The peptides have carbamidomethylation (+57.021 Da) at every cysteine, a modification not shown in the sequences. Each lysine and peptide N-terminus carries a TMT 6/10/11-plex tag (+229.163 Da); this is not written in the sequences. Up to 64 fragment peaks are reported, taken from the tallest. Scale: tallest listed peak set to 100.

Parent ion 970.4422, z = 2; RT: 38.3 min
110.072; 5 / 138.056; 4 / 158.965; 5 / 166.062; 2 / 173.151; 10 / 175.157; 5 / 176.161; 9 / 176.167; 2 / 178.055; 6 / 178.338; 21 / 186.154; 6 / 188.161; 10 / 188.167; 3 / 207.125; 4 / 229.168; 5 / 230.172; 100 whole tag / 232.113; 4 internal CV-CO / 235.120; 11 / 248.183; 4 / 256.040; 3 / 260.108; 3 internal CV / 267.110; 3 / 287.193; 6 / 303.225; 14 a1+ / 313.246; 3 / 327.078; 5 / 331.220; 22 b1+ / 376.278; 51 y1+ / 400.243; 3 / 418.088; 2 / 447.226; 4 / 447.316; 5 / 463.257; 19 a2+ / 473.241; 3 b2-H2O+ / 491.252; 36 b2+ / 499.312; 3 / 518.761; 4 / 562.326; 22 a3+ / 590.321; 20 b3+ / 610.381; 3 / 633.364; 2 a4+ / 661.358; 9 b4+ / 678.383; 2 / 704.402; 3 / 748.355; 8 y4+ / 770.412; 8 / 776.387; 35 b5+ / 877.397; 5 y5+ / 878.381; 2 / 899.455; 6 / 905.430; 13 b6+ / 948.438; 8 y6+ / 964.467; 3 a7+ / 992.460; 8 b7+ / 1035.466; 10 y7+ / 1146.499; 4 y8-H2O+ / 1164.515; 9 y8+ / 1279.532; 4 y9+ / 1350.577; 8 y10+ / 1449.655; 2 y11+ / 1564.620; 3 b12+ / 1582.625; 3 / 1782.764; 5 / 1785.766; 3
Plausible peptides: {"TCVADESAEN(-nh3)CDK": "favoured, 75%"}
Measured neutral mass: 1938.870 Da

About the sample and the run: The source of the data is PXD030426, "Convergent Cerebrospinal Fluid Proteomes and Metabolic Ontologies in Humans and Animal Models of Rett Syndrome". Organisms in this study: Homo sapiens and Rattus norvegicus. Protease for the digest: trypsin. Instrument: Orbitrap Fusion Lumos (fragmentation by HCD).